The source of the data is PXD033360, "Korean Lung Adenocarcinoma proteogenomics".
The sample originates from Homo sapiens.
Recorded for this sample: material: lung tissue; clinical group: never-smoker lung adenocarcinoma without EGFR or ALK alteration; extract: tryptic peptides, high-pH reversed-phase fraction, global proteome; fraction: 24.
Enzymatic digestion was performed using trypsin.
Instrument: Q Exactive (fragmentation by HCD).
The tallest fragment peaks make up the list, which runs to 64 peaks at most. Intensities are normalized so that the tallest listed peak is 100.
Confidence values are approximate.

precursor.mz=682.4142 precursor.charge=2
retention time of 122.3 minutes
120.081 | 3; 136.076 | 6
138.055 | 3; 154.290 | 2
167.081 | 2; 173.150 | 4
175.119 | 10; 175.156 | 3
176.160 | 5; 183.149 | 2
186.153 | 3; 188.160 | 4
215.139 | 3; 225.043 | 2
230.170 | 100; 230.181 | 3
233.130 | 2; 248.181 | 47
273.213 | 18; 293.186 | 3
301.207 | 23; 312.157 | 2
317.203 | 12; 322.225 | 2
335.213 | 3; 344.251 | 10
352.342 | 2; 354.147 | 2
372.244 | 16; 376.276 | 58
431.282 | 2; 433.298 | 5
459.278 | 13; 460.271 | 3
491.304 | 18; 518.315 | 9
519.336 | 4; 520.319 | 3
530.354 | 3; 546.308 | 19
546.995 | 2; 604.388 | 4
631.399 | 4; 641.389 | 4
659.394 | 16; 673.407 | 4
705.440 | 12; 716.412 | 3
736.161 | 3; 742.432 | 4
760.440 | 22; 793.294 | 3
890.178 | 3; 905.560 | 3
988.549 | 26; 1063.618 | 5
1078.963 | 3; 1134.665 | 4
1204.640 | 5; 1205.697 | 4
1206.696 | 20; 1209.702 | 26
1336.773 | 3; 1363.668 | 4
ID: [TMT6plex]-AASSLTIDK[TMT6plex]
Confidence: 99%
Alternatives: none close
PTMs: a TMT 6/10/11-plex tag on the N-terminus and a TMT 6/10/11-plex tag on K9 | Molecular formula: C54[13C]8H108N12[15N]2O19 | Calculated monoisotopic mass: 1362.8124 Da | Mass error: +1.0 ppm | Share of listed intensity explained: 64% | Bond coverage: 8 of 8 | Organism: Homo sapiens | Observed mass: 1362.814 Da | Stretches of unproven order: none
Fragment annotation: 215.139 [internal LT], 230.170 [tag ion], 273.213 [a1], 301.207 [b1], 344.251 [a2], 372.244 [b2], 376.276 [y1], 431.282 [a3], 459.278 [b3], 491.304 [y2], 518.315 [a4], 546.308 [b4], 604.388 [y3], 631.399 [a5], 641.389 [b5-H2O], 659.394 [b5], 673.407 [p-H2O²⁺], 705.440 [y4], 742.432 [b6-H2O], 760.440 [b6], 905.560 [y6], 988.549 [b8], 1063.618 [y8]